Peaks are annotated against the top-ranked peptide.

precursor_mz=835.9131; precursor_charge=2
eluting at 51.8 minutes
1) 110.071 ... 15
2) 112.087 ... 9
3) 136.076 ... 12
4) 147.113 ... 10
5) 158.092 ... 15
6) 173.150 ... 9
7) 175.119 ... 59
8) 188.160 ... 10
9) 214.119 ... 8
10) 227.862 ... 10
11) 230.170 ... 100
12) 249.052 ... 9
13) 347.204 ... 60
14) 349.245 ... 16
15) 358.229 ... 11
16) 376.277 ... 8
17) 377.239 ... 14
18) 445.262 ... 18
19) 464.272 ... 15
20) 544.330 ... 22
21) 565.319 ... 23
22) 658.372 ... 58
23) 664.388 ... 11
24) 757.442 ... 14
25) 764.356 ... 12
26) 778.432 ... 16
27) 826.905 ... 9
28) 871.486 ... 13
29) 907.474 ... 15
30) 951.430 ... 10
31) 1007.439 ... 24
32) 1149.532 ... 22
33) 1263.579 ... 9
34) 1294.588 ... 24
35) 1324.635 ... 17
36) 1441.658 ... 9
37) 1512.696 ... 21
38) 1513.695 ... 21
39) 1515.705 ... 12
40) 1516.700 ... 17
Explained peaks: 175.119 is y1 +R, 347.204 is y3 +TA, 764.356 is y8, 1007.439 is y11 +GGE, 1294.588 is y14 +STV, 377.239 is b1 +(tmt)-F, 464.272 is b2 +S, 565.319 is b3 +T, 664.388 is b4 +V, 778.432 is b6 +GG, 907.474 is b7 +E, 1324.635 is b12, 158.092 is y1-NH3, 349.245 is a1, 826.905 is precursor-H2O 2+, 214.119 is internal VGG, 112.087 is imm R-NH3, 230.170 is whole tag
Assignment: (tmt)-FSTVGGESGSADTAR
Posterior probability: 99%
Theoretical neutral mass: 1669.8110 Da
Error: +0.4 ppm
Intensity explained: 57%
Cleavages seen: 8 of 14
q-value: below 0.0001
Source protein: Catalase (Cat, P17336)
Neutral mass: 1669.812 Da
Stretches of unproven order: S8-D12, T13-A14

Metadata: This sample is of Drosophila melanogaster origin. Recorded for this sample: extract: iPOND streptavidin pull-down of EdU-labelled nascent chromatin; multiplexed conditions: EdU pulse and thymidine chase replicates. The digesting enzyme was trypsin. Acquired with HCD fragmentation.